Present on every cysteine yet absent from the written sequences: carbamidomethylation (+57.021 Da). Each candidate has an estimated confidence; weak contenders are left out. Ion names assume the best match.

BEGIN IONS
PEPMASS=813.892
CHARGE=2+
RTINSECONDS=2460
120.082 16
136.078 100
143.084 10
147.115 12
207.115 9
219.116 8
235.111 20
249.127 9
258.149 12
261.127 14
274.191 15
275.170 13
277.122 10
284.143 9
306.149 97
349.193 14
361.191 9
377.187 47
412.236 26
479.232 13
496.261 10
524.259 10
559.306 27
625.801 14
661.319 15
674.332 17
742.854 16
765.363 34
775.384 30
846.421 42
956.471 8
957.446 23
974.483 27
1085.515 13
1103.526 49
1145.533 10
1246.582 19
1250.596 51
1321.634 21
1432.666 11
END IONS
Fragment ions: 120.082: immonium F, 136.078: immonium Y, 143.084: b2, 147.115: y1, 207.115: int(AY-CO), 219.116: int(AF), 235.111: int(AY), 249.127: int(FE-CO), 258.149: y2-NH3, 277.122: int(FE), 306.149: b3, 349.193: a4, 377.187: b4, 412.236: y3, 479.232: y8-NH3 2+, 496.261: a5, 524.259: b5, 559.306: y4, 625.801: y10 2+, 661.319: y11 2+, 674.332: y5, 742.854: y12 2+, 775.384: y6, 846.421: y7, 956.471: y8-H2O, 957.446: y8-NH3, 974.483: y8, 1085.515: y9-H2O, 1103.526: y9, 1250.596: y10, 1321.634: y11
Best hit: AAYAFEQATDFHQK (99%)
Formula: C74H103N19O23
Backbone bonds with an ion: 11 of 13
From protein: Glutamyl-tRNA(Gln) amidotransferase subunit A (gatA, A0AAW9K2H9)
Position in protein: 467-480
Organism: Carnobacterium maltaromaticum
Order not shown by the fragments: H12-Q13

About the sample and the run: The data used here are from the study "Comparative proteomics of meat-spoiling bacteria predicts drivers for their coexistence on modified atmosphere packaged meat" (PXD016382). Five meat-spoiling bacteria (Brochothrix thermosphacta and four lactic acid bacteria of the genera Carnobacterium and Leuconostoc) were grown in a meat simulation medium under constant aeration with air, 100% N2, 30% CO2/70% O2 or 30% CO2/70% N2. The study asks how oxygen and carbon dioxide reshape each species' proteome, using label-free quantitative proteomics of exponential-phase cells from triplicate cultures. Sample details: material: bacterial cells; medium: meat simulation medium; time: exponential growth phase. Proteins were subjected to digestion with trypsin. Tandem mass spectra were obtained on Q Exactive HF-X by means of HCD fragmentation.